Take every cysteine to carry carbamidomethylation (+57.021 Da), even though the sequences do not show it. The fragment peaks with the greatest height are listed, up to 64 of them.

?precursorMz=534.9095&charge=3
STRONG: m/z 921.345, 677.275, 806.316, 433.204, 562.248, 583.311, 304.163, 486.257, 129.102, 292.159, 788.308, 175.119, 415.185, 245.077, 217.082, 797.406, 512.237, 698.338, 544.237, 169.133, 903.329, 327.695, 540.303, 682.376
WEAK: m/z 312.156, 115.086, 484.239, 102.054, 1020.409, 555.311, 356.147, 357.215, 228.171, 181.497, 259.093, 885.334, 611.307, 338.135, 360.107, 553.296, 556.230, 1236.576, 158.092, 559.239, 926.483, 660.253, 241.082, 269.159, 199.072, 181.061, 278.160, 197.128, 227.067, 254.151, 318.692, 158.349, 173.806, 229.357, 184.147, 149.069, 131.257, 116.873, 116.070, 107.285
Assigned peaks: 175.119 -> y1+, 304.163 -> y2+, 433.204 -> y3+, 562.248 -> y4+, 677.275 -> y5+, 806.316 -> y6+, 921.345 -> y7+, 1020.409 -> y8+, 559.239 -> y9++, 228.171 -> b2+, 357.215 -> b3+, 486.257 -> b4+, 583.311 -> b5+, 292.159 -> b5++, 682.376 -> b6+, 797.406 -> b7+, 158.092 -> y1-NH3+, 544.237 -> y4-H2O+, 660.253 -> y5-NH3+, 788.308 -> y6-H2O+, 903.329 -> y7-H2O+, 512.237 -> b9-H2O++, 555.311 -> a5+, 169.133 -> int(PV-CO), 197.128 -> int(PV), 217.082 -> int(DE-CO), 227.067 -> int(DE-H2O), 241.082 -> int(EE-H2O), 245.077 -> int(DE), 259.093 -> int(EE), 312.156 -> int(PVD), 338.135 -> int(EEP-H2O), 356.147 -> int(EEP), 360.107 -> int(DED), 484.239 -> int(KEEP), 556.230 -> int(PVDED), 102.054 -> Imm-E
Sequence: VKEEPVDEDEEER
Reliability: 0.99
Next best: none
Formula: C65H103N17O30
Monoisotopic mass: 1601.7057 Da
Share of listed intensity explained: 79%
From protein: rRNA pseudouridine synthase (TGME49_214210, A0A125YRK1)
Residues: 438-450
Organism: Toxoplasma gondii
Precursor neutral mass: 1601.707 Da

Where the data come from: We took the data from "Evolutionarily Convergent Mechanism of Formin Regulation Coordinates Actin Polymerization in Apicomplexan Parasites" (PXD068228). Sample origin: Toxoplasma gondii ME49. Recorded for this sample: strain: ME49; extract: in-gel tryptic digest. Protease used: trypsin. Analysis was carried out on Orbitrap Eclipse.